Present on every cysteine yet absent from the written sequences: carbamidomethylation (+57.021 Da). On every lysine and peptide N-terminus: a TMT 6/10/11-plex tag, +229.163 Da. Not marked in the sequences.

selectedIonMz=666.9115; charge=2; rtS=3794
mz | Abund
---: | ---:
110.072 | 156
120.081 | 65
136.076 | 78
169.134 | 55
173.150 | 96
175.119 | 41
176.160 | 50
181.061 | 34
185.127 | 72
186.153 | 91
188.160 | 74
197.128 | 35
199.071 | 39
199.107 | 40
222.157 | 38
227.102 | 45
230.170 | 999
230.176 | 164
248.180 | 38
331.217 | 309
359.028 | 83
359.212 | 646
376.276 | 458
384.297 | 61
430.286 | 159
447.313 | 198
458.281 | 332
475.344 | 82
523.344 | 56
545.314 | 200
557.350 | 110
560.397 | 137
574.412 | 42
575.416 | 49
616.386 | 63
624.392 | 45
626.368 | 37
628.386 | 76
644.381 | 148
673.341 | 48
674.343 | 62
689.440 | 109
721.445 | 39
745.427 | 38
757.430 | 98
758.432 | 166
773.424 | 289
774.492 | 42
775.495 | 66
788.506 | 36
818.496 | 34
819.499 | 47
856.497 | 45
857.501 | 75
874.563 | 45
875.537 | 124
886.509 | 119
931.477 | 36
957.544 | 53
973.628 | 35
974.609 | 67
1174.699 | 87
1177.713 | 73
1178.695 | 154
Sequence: EVSVELAK
Confidence: high, 99%
PTMs: only the fixed ones
Formula: C54[13C]8H107N11[15N]2O18
Calculated mass: 1331.8066 Da
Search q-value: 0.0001
Protein match: Telomere length regulation protein TEL2 homolog (TELO2, Q9Y4R8)
Peaks accounted for:
376.276,y1 +K
447.313,y2 +A
560.397,y3 +L
689.440,y4 +E
788.506,y5 +V
875.537,y6 +S
974.609,y7 +V
359.212,b1 +E
458.281,b2 +V
545.314,b3 +S
644.381,b4 +V
773.424,b5 +E
886.509,b6 +L
957.544,b7 +A
626.368,b4-H2O
331.217,a1
430.286,a2
616.386,a4
745.427,a5
185.127,internal LA
230.170,intact tag
Probably mixed in: EVVAEVVK, 2+, precursor 665.92. Ions: y2 475.344, b3 557.350, y3 574.412, b4 628.386, b5 757.430, y5 774.492, b6 856.497

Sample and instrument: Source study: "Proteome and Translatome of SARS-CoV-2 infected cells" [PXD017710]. The sample was sourced from Homo sapiens. Cleaved with trypsin. Fragment spectra were generated by HCD and measured on Q Exactive HF.